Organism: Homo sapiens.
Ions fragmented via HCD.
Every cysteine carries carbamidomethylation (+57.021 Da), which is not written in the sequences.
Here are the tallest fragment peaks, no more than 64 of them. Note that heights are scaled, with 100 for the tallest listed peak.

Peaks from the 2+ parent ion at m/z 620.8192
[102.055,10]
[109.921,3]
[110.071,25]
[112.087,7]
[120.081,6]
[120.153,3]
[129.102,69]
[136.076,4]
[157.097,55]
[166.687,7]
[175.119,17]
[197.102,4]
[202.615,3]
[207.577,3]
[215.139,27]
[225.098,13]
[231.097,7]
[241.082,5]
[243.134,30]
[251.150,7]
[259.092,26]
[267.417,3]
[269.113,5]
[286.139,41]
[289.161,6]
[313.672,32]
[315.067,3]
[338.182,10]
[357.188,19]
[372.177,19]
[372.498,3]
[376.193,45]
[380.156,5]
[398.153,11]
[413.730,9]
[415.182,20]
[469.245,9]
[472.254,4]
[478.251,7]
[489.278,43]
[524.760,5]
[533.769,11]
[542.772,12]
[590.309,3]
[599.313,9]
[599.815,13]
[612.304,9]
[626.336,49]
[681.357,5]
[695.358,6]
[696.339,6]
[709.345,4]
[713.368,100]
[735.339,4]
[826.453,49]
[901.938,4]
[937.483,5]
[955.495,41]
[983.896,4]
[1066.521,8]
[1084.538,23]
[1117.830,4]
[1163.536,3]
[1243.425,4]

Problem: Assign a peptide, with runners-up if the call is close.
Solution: (+43.01)-LEELSHLSNR (99%)

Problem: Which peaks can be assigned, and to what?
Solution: {"immonium E": 102.055, "immonium H": 110.071, "immonium R-NH3": 112.087, "a1": 129.102, "b1": 157.097, "y1": 175.119, "SH-CO internal": 197.102, "EL-CO internal": 215.139, "SH internal": 225.098, "EE-CO internal": 231.097, "EE-H2O internal": 241.082, "EL internal": 243.134, "HL internal": 251.150, "EE internal": 259.092, "b2": 286.139, "y2": 289.161, "y5(2+)": 313.672, "LSH internal": 338.182, "y6(2+)": 357.188, "EEL internal": 372.177, "y3": 376.193, "y7(2+)": 413.730, "b3": 415.182, "y8-H2O(2+)": 469.245, "y4-NH3": 472.254, "y8(2+)": 478.251, "y4": 489.278, "b9-H2O(2+)": 524.760, "y9(2+)": 542.772, "p-NH3(2+)": 612.304, "y5": 626.336, "y6-H2O": 695.358, "y6-NH3": 696.339, "y6": 713.368, "y7": 826.453, "y8-H2O": 937.483, "y8": 955.495, "b9": 1066.521, "y9": 1084.538}

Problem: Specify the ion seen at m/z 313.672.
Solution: That peak, m/z 313.672, is y5(2+): the last 5 residues (HLSNR), charge 2+.

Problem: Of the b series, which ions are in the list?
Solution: b1, b2, b3 and b9.

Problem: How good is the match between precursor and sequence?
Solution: Against the calculated m/z of 620.8177, the error is +2.5 ppm.